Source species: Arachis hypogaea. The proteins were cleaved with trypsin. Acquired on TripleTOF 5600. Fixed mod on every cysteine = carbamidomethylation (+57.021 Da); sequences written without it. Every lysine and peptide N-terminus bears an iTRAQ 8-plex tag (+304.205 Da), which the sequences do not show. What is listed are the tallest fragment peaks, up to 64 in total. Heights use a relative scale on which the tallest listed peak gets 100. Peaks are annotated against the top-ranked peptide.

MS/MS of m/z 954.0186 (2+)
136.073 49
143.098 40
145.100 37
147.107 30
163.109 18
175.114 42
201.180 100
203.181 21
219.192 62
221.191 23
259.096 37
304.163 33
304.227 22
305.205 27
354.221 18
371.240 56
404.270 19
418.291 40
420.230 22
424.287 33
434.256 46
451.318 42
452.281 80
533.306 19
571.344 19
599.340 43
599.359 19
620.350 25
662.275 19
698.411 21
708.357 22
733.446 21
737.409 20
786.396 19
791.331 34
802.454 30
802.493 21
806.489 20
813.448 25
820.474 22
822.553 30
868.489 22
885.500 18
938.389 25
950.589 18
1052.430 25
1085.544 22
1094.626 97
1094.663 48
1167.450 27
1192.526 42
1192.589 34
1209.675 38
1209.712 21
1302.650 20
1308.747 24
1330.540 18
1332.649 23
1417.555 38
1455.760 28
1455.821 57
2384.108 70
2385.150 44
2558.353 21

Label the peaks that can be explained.
371.240 y3 +PVR, 950.589 y8, 1094.626 y10 +GS, 1209.675 y11 +D, 1308.747 y12 +V, 1455.821 y13 +F, 452.281 b1 +F, 599.340 b2 +F, 698.411 b3 +V, 813.448 b4 +D, 1085.544 b7 +GSQ, 424.287 a1, 571.344 a2

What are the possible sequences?
FFVDGSQPLQIPVR [almost certain, 99%]

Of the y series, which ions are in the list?
y3, y8, y10, y11, y12 and y13.